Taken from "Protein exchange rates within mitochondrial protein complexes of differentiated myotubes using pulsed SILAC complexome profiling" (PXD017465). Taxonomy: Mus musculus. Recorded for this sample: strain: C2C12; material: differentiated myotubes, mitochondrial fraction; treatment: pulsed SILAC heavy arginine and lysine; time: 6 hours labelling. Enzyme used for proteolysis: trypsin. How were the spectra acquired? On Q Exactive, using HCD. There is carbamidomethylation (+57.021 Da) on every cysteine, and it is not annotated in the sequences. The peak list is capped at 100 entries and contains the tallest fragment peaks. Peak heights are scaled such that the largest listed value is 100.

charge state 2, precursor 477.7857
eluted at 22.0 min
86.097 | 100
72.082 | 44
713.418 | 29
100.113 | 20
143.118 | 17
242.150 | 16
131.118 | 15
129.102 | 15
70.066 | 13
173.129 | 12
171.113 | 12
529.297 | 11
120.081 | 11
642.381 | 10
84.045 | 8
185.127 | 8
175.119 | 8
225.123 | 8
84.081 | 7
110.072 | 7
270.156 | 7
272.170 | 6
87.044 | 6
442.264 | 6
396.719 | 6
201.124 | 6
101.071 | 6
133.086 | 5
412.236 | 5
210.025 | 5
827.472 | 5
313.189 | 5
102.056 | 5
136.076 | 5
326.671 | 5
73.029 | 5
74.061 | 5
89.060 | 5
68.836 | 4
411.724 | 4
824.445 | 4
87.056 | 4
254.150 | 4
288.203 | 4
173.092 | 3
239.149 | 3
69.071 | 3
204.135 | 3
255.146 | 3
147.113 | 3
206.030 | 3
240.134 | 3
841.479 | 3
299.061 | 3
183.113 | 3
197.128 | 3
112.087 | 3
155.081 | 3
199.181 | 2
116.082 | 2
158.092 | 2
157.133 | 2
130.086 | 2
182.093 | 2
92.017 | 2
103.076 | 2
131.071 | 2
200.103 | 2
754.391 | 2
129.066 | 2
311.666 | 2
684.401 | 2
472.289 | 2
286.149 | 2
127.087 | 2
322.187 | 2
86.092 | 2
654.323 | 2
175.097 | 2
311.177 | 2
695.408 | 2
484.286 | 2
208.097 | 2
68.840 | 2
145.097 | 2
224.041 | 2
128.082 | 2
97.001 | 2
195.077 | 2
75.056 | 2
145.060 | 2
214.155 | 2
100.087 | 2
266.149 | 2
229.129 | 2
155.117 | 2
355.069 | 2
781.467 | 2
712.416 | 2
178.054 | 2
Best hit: IQALSGSLR[Label:13C(6)15N(4)] (prob. 0.99)
PTMs: a heavy SILAC label on R9; Precursor mass error: +3.7 ppm; Species: Mus musculus; Observed mass: 953.557 Da; Order not fixed by the main ion series: G6-L8
Fragment matches: 86.097 [Imm-L/I], 713.418 [y7], 242.150 [b2], 529.297 [y5], 642.381 [y6], 84.045 [Imm-Q-NH3], 185.127 [y1], 225.123 [b2-NH3], 442.264 [y4], 101.071 [Imm-Q], 412.236 [y8-H2O²⁺], 313.189 [b3], 824.445 [y8-NH3], 841.479 [y8], 695.408 [y7-H2O], 214.155 [a2]